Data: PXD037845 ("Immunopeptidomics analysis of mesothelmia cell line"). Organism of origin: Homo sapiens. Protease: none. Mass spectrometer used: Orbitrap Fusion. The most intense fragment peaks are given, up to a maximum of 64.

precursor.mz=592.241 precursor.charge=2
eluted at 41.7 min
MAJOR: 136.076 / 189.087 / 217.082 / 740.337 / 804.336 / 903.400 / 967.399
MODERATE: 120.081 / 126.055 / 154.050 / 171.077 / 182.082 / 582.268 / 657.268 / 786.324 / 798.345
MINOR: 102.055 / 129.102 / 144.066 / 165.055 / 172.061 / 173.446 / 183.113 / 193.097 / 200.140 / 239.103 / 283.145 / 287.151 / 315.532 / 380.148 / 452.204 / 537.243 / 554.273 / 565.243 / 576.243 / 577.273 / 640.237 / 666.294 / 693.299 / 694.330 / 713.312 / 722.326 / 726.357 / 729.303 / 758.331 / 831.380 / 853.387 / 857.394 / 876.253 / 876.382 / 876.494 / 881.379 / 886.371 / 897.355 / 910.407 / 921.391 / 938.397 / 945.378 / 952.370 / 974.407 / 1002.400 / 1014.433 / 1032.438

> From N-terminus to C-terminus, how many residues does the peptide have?
A total of 9 residues.

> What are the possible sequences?
SEYFRDM(ox)GY, 99%

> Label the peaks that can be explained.
102.055 imm. E; 120.081 imm. F; 136.076 imm. Y; 182.082 y1; 189.087 a2; 217.082 b2; 239.103 y2; 380.148 b3; 582.268 int(YFRD); 640.237 y5-NH3; 657.268 y5; 666.294 b5-NH3; 740.337 y6-CH4SO; 786.324 y6-H2O; 798.345 b6; 804.336 y6; 881.379 b7-CH4SO; 903.400 y7-CH4SO; 938.397 b8-CH4SO; 945.378 b7; 967.399 y7; 974.407 a8; 1002.400 b8; 1032.438 y8-CH4SO